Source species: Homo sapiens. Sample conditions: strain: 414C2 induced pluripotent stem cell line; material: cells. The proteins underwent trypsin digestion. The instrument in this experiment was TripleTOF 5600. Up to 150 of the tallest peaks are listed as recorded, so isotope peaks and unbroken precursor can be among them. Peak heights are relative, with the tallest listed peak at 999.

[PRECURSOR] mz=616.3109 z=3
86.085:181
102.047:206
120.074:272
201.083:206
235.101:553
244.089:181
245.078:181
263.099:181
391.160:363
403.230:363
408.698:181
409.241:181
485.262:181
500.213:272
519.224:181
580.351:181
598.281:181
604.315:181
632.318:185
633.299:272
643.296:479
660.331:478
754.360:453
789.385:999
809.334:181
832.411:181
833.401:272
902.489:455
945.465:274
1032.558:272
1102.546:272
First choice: DFQQLLAELEQEVER (99%)
PTMs: none; Molecular formula: C80H127N21O29; Calculated mass: 1845.9109 Da; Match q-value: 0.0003; Source protein: 2-oxoglutarate and iron-dependent oxygenase domain-containing protein 2 (OGFOD2, Q6N063); Organism: Homo sapiens; Measured neutral mass: 1845.911 Da
What each peak is: 263.099 is b2; 391.160 is b3; 403.230 is y3; 519.224 is b4; 643.296 is y5-NH3; 660.331 is y5; 789.385 is y6; 945.465 is b8; 1102.546 is y9